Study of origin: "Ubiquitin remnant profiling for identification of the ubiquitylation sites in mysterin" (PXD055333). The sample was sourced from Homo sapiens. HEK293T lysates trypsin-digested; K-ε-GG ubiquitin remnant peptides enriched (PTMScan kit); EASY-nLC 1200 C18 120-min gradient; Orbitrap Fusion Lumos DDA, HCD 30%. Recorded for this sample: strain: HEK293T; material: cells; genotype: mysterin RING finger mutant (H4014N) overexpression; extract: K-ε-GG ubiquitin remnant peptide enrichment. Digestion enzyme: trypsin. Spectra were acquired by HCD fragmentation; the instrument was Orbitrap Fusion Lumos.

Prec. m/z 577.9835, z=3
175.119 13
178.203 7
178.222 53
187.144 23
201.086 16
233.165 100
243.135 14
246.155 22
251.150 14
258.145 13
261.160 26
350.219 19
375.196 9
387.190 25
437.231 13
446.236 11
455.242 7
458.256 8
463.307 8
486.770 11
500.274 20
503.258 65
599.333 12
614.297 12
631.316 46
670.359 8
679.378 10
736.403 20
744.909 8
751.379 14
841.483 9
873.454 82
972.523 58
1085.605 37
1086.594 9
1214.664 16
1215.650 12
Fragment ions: 175.119 [y1 +R], 246.155 [y2 +A], 375.196 [y3 +E], 446.236 [y4 +A], 503.258 [y5 +G], 631.316 [y6 +Q], 873.454 [y7 +K[+114.0429]], 437.231 [y7++], 972.523 [y8 +V], 486.770 [y8++], 1085.605 [y9 +L], 736.403 [y13++], 261.160 [b2 +FL], 679.378 [b12++], 841.483 [b8-H2O], 233.165 [a2], 201.086 [AE internal], 243.135 [LE internal], 258.145 [LSG internal], 387.190 [SGLE internal]
What it could be:
- FLSGLELVK[+114.0429]QGAEAR (0.99)
Formula: C76H126N22O24 | Cleavages seen: 10 of 14 | Order not shown by the fragments: F1-L2, S3-E6